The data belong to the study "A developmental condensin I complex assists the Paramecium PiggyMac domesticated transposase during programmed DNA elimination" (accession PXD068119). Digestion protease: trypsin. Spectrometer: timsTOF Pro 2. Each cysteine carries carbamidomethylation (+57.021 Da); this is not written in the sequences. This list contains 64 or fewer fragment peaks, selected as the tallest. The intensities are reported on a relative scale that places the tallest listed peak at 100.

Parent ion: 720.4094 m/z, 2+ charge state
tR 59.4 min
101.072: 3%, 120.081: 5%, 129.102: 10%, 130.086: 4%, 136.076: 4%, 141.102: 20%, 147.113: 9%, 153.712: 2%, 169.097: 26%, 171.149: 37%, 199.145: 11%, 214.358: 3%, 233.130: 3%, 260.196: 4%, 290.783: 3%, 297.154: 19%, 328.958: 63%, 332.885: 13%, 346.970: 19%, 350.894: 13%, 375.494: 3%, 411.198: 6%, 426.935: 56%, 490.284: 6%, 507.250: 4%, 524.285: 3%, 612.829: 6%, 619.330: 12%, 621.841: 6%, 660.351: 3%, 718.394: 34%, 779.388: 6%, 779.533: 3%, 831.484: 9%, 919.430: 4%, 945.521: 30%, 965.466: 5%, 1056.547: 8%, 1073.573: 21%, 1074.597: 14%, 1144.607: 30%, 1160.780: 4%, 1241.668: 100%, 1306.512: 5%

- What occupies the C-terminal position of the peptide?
  Lysine, i.e. K.

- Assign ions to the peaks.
  1241.668 = y11, 171.149 = a2, 718.394 = y6, 945.521 = y8, 1144.607 = y10, 169.097 = int(PA), 1073.573 = y9, 141.102 = int(PA-CO), 297.154 = int(PAQ), 619.330 = y5, 199.145 = b2, 129.102 = y1-H2O, 831.484 = y7, 147.113 = y1, 1056.547 = y9-NH3, 411.198 = int(PAQN), 490.284 = y4, 612.829 = y11-NH3²⁺, 260.196 = y2, 130.086 = y1-NH3, 101.072 = Imm-Q

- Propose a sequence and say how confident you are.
  VVPAQNLVEETLK
Confidence in the match: almost certain

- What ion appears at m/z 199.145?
  The signal at m/z 199.145 is annotated b2: the first 2 residues (VV), charge 1+.